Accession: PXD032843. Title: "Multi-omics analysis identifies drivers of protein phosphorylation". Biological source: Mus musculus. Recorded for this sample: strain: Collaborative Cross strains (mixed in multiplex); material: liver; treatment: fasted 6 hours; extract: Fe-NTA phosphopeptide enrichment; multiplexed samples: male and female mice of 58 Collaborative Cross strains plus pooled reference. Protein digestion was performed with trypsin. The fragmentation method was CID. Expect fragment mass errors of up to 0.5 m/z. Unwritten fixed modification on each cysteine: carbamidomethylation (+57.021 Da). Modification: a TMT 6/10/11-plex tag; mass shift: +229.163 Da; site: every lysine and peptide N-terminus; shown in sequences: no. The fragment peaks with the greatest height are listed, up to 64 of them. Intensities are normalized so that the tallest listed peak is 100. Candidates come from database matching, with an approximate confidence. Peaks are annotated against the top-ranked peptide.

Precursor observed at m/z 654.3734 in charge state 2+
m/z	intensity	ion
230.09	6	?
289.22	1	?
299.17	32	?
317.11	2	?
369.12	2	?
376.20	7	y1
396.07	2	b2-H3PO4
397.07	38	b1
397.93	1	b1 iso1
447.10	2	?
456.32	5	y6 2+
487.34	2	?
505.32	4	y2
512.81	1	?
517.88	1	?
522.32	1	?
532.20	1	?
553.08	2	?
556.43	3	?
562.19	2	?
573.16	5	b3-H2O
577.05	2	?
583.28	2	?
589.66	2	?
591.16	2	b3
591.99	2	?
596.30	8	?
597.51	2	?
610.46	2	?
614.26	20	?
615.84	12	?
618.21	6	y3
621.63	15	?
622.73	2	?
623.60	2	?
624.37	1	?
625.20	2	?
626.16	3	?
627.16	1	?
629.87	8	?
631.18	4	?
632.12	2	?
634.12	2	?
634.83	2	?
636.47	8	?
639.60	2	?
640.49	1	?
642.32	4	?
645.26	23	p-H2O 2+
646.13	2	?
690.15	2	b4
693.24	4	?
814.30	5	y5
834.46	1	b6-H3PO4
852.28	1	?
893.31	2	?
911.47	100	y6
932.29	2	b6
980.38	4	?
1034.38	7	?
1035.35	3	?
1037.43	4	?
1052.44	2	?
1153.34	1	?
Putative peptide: S[Phospho]PPVLEK
Confidence: 98%
Elemental formula: C51[13C]8H101N10[15N]2O18P; Precursor error: +1.4 ppm; Share of listed intensity explained: 51%; Backbone bonds with an ion: 6 of 6; Protein: Ladinin-1 (Lad1, P57016); Protein positions: 259-265; Protein's organism: Mus musculus; Observed mass: 1306.732 Da; Order not fixed by the main ion series: none